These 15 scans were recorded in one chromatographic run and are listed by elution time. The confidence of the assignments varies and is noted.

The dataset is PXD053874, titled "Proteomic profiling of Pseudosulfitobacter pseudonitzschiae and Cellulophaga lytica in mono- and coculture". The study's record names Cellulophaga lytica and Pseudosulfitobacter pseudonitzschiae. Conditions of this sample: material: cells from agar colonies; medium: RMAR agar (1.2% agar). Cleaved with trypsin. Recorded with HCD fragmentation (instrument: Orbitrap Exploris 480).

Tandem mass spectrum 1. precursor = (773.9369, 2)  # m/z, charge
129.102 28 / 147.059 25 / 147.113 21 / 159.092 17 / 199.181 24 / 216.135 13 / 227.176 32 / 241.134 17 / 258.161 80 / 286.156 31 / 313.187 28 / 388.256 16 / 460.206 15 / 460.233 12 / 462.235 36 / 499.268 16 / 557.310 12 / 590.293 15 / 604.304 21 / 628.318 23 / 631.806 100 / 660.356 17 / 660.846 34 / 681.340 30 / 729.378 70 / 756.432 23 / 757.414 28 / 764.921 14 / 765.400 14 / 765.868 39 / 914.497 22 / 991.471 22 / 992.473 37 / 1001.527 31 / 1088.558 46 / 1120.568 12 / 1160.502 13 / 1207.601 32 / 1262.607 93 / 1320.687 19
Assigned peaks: 199.181 (a2), 227.176 (b2), 628.318 (b12-NH3 2+), 660.356 (y6), 764.921 (precursor-NH3 2+), 991.471 (y9), 992.473 (y9 M+1)
Best candidate: IIISKTDDTSTPVR as its M+1 isotope
P(correct): 35%

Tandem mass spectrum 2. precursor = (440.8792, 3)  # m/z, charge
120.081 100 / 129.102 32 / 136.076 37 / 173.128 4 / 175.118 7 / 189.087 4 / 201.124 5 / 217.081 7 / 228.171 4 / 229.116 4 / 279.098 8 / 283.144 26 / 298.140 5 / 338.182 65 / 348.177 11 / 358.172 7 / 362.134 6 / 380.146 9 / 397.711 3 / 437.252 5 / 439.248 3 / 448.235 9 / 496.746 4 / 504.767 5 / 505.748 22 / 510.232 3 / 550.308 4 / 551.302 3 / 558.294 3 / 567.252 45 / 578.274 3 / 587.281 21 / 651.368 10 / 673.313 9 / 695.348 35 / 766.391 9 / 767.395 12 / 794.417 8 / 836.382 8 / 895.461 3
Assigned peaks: 120.081 (imm. F), 136.076 (imm. Y), 173.128 (TV-CO internal), 175.118 (y1), 189.087 (DT-CO internal), 201.124 (TV internal), 217.081 (DT internal), 228.171 (VK internal), 279.098 (YD internal), 283.144 (a2), 338.182 (y2), 348.177 (y6 2+), 358.172 (KGGD internal), 362.134 (YDT-H2O internal), 380.146 (YDT internal), 397.711 (y7 2+), 448.235 (y8 2+), 496.746 (y9-H2O 2+), 505.748 (y9 2+), 510.232 (y4), 567.252 (y5), 578.274 (y10-H2O 2+), 587.281 (y10 2+), 695.348 (y6), 794.417 (y7), 895.461 (y8)
Best candidate: FYDTVKGGDYR
P(correct): 99%
Modifications: none
Theoretical neutral mass: 1319.6146 Da
Protein: succinate dehydrogenase (Celly_1407, F0RHX0)
Species: Cellulophaga lytica

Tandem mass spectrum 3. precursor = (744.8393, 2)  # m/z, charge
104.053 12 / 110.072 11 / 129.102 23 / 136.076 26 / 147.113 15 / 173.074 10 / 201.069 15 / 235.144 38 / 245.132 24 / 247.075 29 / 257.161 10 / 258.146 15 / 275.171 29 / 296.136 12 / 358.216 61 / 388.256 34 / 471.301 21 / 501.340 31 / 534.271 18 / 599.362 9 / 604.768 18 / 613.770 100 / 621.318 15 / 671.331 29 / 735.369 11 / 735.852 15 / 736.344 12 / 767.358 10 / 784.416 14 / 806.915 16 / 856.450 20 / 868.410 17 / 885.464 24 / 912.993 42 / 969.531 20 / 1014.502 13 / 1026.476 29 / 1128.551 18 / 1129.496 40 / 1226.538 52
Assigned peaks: 129.102 (y1-H2O), 136.076 (imm. Y), 147.113 (y1), 235.144 (a2), 245.132 (b2-H2O), 604.768 (y12-H2O 2+), 613.770 (y12 2+), 767.358 (y7), 868.410 (y8), 1026.476 (y10), 1226.538 (y12)
Best candidate: YVPCGTTEEFTGGK
P(correct): 90%
Protein: Twin-arginine translocation pathway signal (Celly_1668, F0RAT6)
Species: Cellulophaga lytica

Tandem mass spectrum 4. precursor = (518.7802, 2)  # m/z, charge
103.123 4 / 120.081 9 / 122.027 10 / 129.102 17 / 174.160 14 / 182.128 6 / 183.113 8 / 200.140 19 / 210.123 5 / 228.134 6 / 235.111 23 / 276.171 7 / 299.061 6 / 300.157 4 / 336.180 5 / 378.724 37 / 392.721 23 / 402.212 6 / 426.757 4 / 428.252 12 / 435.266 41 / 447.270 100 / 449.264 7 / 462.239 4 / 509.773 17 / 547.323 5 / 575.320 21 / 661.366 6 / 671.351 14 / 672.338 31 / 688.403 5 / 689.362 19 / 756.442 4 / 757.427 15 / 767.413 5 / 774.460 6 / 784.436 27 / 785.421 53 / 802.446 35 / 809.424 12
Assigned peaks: 120.081 (imm. F), 122.027 (y1), 200.140 (a2), 210.123 (b2-H2O), 228.134 (b2), 235.111 (y2), 276.171 (FK internal), 300.157 (GEI internal), 336.180 (b6-H2O 2+), 392.721 (b7-H2O 2+), 428.252 (KGEI internal), 449.264 (b8-H2O 2+), 509.773 (precursor-H2O 2+), 661.366 (a6), 671.351 (b6-H2O), 672.338 (b6-NH3), 689.362 (b6), 784.436 (b7-H2O), 785.421 (b7-NH3), 802.446 (b7), 809.424 (y7)
Best candidate: QVFKGEIIC
P(correct): 80%

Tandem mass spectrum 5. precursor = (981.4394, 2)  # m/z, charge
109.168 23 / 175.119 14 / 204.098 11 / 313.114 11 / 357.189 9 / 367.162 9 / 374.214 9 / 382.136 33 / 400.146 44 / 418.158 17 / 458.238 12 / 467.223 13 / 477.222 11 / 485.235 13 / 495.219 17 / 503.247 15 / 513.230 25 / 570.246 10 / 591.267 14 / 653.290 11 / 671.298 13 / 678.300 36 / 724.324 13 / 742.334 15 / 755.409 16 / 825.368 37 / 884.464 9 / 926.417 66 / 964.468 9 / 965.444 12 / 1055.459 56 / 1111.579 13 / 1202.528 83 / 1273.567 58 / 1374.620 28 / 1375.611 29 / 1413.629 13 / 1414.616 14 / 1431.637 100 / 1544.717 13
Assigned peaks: 175.119 (y1), 313.114 (b4-H2O), 357.189 (y3-NH3), 374.214 (y3), 400.146 (b5-H2O), 418.158 (b5), 477.222 (y4), 513.230 (b6-H2O), 591.267 (y5), 671.298 (b8-H2O), 678.300 (y6), 742.334 (b9-H2O), 825.368 (y7), 926.417 (y8), 1055.459 (y9), 1202.528 (y10), 1273.567 (y11), 1374.620 (y12), 1413.629 (y13-H2O), 1414.616 (y13-NH3), 1431.637 (y13), 1544.717 (y14)
Best candidate: ESGGSIGTAFETFSNCAQR
P(correct): 90%
Protein: Acyl-(Acyl-carrier-protein) desaturase (Celly_1131, F0RFL1)
Species: Cellulophaga lytica

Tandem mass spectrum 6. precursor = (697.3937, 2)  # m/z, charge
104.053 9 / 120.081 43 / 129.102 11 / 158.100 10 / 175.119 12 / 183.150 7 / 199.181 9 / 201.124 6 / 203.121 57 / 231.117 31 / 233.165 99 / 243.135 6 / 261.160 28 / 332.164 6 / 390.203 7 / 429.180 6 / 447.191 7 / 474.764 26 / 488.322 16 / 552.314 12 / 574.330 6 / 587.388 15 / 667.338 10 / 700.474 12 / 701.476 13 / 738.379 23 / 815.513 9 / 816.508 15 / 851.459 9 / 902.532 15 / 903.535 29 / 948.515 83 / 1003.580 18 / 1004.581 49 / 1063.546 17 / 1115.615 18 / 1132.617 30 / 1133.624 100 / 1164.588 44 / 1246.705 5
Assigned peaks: 120.081 (imm. F), 175.119 (y1), 233.165 (a2), 261.160 (b2), 390.203 (b3), 488.322 (y4), 587.388 (y5), 700.474 (y6), 701.476 (y6 M+1), 902.532 (y8), 903.535 (y8 M+1), 1003.580 (y9), 1004.581 (y9 M+1), 1132.617 (y10), 1133.624 (y10 M+1)
Best candidate: FIETSDLVTLVR as its M+1 isotope
P(correct): 99%
Modifications: none
Theoretical neutral mass: 1391.7660 Da
Protein: ornithine aminotransferase (Celly_0230, F0RH27)
Species: Cellulophaga lytica

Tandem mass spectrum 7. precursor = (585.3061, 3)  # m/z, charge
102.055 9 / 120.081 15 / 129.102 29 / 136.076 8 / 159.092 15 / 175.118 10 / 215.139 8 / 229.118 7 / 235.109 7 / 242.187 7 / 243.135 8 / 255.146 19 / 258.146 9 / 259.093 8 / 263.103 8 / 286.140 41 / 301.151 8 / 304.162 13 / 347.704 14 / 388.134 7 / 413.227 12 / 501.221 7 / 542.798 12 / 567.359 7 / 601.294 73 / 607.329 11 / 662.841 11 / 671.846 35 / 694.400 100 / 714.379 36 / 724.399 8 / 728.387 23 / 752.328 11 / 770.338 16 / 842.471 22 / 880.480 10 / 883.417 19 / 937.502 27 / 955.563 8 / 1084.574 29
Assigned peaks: 102.055 (imm. E), 120.081 (imm. F), 159.092 (imm. W), 175.118 (y1), 229.118 (VE internal), 255.146 (y4-NH3 2+), 258.146 (a3), 286.140 (b3), 347.704 (y6 2+), 413.227 (y3), 694.400 (y6), 880.480 (y7), 937.502 (y8), 1084.574 (y9)
Best candidate: N[Deamidated]GIVEGVFGWPAIHTR
P(correct): 85%
Modifications: deamidation on N1
Theoretical neutral mass: 1752.8948 Da
Protein: Cellulase (Celly_0304, F0RHN0)
Species: Cellulophaga lytica

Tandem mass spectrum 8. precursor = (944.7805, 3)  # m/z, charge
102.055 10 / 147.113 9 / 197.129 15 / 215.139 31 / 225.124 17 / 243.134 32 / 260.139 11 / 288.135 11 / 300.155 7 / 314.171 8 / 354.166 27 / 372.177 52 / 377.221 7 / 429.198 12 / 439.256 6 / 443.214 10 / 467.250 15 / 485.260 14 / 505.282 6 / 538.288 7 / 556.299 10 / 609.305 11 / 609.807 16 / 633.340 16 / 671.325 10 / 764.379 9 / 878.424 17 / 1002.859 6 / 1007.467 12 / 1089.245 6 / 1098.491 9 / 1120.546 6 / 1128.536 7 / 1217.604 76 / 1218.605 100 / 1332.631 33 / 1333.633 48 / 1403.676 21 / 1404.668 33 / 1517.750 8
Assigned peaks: 102.055 (imm. E), 1098.491 (y9)
Best candidate: FVSSELMPYLPENQVSQMSYETPR
P(correct): 30%

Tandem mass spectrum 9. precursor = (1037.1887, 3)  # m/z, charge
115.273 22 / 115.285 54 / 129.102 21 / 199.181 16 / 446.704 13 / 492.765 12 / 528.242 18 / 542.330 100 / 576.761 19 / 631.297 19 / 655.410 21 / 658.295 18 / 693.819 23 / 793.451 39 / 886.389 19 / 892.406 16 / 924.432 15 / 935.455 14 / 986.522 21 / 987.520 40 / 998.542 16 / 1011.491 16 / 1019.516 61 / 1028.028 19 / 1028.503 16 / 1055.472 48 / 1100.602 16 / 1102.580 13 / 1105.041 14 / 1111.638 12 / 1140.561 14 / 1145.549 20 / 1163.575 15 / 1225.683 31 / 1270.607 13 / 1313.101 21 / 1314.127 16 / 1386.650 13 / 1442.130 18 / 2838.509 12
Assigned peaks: 129.102 (y1-H2O), 446.704 (b7 2+), 528.242 (b8 2+), 542.330 (y5), 576.761 (b9 2+), 631.297 (b5), 655.410 (y6), 658.295 (b10 2+), 693.819 (b11 2+), 886.389 (b15 2+), 892.406 (b7), 998.542 (y9), 1019.516 (y19-NH3 2+), 1028.028 (y19 2+), 1055.472 (b8), 1111.638 (y10), 1225.683 (y11)
Best candidate: NHEHIFNYPYAVDNGINLDDILPGLQK
P(correct): 90%
Modifications: none
Theoretical neutral mass: 3108.5305 Da
Protein: Aminoglycoside phosphotransferase (Celly_1374, F0RHT7)
Species: Cellulophaga lytica

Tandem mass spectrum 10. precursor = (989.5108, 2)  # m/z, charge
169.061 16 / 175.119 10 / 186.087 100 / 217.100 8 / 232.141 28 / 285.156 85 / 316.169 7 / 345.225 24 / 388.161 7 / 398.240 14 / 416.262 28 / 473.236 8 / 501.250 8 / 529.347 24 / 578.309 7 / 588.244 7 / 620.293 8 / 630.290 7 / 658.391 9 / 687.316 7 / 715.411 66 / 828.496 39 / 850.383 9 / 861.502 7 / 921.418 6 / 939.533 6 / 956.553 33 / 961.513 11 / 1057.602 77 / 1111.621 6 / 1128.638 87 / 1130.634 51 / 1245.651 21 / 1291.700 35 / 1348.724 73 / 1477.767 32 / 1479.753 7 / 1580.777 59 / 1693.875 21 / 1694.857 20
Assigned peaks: 169.061 (b2-NH3), 175.119 (y1), 186.087 (b2), 217.100 (LC internal), 232.141 (y2), 285.156 (b3), 316.169 (VLC internal), 345.225 (y3), 398.240 (b4), 416.262 (y4), 501.250 (b5), 529.347 (y5), 630.290 (b6), 658.391 (y6), 687.316 (b7), 715.411 (y7), 828.496 (y8), 850.383 (b8), 921.418 (b9), 939.533 (y9-NH3), 956.553 (y9), 1057.602 (y10), 1111.621 (y11-NH3), 1128.638 (y11), 1291.700 (y12), 1348.724 (y13), 1477.767 (y14), 1580.777 (y15), 1693.875 (y16)
Best candidate: GQVLCEGYATQLGELALGR
P(correct): 90%
Protein: DNA-directed RNA polymerase subunit beta (rpoB, F0RA30)
Species: Cellulophaga lytica

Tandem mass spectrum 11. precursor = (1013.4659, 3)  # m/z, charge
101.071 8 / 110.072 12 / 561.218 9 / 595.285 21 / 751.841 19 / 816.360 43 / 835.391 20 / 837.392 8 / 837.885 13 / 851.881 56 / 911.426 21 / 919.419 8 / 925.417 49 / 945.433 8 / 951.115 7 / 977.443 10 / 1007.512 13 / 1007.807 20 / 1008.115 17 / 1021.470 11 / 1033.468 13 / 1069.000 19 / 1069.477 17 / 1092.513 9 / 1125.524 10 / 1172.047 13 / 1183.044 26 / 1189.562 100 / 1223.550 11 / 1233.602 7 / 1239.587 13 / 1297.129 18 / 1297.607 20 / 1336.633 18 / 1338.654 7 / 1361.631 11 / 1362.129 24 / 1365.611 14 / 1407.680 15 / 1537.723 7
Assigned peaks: 101.071 (imm. Q), 110.072 (imm. H), 561.218 (b5), 595.285 (y11 2+), 751.841 (b14 2+), 816.360 (b15 2+), 835.391 (y8), 837.392 (y15 2+), 851.881 (b16 2+), 925.417 (b17 2+), 1007.807 (precursor-NH3 3+), 1021.470 (y9), 1033.468 (y19 2+), 1069.000 (y20 2+), 1092.513 (y10), 1125.524 (y21 2+), 1183.044 (y22 2+), 1189.562 (y11), 1223.550 (b11), 1239.587 (y23 2+), 1336.633 (y12), 1361.631 (y25 2+), 1362.129 (y25 2+ M+1), 1365.611 (b13), 1407.680 (y13)
Best candidate: STQEDIDLALDAAHEAFPAWSNASATER and a sodium ion in place of a proton (+21.982 Da), position not fixed by the fragments
P(correct): 90%
Protein: Aldehyde Dehydrogenase (Celly_1449, F0RIE5)
Species: Cellulophaga lytica

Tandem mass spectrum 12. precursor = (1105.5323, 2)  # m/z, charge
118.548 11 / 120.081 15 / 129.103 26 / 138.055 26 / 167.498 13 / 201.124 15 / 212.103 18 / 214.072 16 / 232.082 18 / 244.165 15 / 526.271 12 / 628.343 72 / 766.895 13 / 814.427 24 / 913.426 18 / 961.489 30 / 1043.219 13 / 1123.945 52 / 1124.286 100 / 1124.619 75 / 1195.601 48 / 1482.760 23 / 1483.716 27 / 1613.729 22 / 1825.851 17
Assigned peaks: 120.081 (imm. F), 244.165 (a3), 628.343 (y5), 814.427 (y6), 961.489 (y7), 1195.601 (y9), 1613.729 (y12)
Best candidate: IASNPNMC[+71.0371]ISFFWPNLER
P(correct): 90%
Protein: Pyridoxine/pyridoxamine 5'-phosphate oxidase (pdxH, F0RGI2)
Species: Cellulophaga lytica

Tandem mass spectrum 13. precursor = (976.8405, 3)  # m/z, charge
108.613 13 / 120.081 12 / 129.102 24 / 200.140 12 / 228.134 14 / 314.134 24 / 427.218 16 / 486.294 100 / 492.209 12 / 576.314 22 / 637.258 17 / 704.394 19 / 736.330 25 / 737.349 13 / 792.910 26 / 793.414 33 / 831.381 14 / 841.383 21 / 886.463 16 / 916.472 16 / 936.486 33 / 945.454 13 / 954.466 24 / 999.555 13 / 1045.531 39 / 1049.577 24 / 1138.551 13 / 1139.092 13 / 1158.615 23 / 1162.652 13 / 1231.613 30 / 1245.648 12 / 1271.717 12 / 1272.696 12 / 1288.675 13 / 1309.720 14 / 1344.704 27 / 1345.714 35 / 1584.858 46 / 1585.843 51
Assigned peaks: 120.081 (imm. F), 129.102 (y1-H2O), 314.134 (PSE internal), 427.218 (IPSE internal), 792.910 (y14 2+), 793.414 (y14 2+ M+1), 916.472 (y8), 1045.531 (y9), 1158.615 (y10), 1231.613 (b12), 1271.717 (y11), 1344.704 (b13), 1345.714 (b13 M+1), 1584.858 (y14)
Best candidate: SKAPFIEVNCAAIPSELIESELFGHVK
P(correct): 60%

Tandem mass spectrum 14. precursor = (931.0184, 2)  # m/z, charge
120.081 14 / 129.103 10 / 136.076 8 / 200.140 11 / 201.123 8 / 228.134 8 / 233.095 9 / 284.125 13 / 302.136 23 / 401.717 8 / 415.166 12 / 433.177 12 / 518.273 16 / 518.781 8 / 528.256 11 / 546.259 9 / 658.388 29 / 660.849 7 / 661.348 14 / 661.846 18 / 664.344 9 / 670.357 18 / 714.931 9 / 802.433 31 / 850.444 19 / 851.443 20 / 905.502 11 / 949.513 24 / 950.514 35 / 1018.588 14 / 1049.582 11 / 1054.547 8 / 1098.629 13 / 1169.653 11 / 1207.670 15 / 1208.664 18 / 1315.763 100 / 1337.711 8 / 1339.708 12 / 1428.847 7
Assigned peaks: 129.103 (y1-H2O), 200.140 (y2-H2O), 201.123 (y2-NH3), 233.095 (TM internal), 284.125 (b3-H2O), 302.136 (b3), 415.166 (b4-H2O), 433.177 (b4), 528.256 (b5-H2O), 546.259 (b5), 658.388 (y12 2+), 714.931 (y13 2+), 905.502 (y8), 1018.588 (y9), 1315.763 (y12), 1428.847 (y13)
Best candidate: AETMLPTVISMLDKLAK
P(correct): 90%
Modifications: none
Theoretical neutral mass: 1860.0100 Da
Protein: Small ribosomal subunit protein bS20 (rpsT, F0RGD7)
Species: Cellulophaga lytica

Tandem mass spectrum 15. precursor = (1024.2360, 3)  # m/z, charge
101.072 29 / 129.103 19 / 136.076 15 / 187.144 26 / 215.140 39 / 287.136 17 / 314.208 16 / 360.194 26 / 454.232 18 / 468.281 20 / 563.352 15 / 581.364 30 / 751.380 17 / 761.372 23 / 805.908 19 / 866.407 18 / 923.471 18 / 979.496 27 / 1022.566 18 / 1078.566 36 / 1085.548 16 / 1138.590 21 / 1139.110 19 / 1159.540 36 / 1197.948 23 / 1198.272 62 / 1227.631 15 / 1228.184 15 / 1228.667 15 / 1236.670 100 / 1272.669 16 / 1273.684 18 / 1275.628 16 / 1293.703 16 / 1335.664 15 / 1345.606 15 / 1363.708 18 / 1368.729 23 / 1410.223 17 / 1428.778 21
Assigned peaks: 129.103 (y1-H2O), 136.076 (imm. Y), 187.144 (a2), 215.140 (b2), 314.208 (b3), 360.194 (PVY internal), 468.281 (b5-H2O), 581.364 (b6-H2O), 923.471 (y8), 1022.566 (y9), 1138.590 (y21 2+), 1227.631 (y23-H2O 2+), 1236.670 (y23 2+), 1272.669 (y11), 1428.778 (y13)
Best candidate: TLVATLPVYLNALTGN[Deamidated]GVHLVTVNDYLAK
P(correct): 70%
Not ruled out: TLVATLPVYLN[Deamidated]ALTGNGVHLVTVNDYLAK [15%]
Localization is not certain.
Protein: Protein translocase subunit SecA (secA, F0RFD6)
Species: Cellulophaga lytica